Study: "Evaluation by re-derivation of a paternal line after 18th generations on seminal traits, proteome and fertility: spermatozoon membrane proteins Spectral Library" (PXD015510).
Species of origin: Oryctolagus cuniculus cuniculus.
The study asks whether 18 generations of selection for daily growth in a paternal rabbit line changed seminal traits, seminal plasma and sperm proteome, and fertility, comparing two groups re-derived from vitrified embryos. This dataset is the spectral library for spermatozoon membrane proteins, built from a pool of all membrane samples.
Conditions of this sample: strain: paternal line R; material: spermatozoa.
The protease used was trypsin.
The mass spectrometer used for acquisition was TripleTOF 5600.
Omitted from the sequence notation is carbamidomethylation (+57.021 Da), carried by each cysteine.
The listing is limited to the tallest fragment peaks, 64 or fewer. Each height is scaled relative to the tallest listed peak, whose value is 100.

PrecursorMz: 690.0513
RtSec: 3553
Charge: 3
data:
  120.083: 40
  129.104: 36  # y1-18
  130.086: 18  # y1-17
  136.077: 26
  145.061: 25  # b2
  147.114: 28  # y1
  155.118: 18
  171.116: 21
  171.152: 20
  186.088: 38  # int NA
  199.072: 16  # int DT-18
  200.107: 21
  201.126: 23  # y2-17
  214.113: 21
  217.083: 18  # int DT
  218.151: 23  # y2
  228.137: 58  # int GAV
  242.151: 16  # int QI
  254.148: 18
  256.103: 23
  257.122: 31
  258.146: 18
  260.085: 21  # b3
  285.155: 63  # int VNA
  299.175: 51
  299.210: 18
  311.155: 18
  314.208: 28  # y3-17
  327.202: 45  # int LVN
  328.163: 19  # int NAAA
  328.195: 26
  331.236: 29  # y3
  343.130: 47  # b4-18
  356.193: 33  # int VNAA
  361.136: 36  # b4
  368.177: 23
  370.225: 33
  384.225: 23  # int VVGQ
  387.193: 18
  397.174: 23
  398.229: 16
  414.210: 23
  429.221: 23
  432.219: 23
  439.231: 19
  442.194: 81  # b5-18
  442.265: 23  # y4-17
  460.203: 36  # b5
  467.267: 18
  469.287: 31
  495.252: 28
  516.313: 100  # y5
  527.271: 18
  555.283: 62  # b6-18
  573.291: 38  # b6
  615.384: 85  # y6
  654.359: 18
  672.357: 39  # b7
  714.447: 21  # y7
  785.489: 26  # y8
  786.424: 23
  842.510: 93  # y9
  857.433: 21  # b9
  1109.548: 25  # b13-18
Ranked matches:
1. SGDTVLVNAAAGAVGAVVGQIAK - firm, 99%
Mods: none; Theoretical neutral mass: 2067.1324 Da; Mass error: -0.2 ppm; Intensity explained: 65%; Backbone bonds with an ion: 15 of 22; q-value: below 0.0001; Neutral mass: 2067.132 Da; Residues whose order the peaks leave open: S1-G2, N8-A9, A10-V14, G19-Q20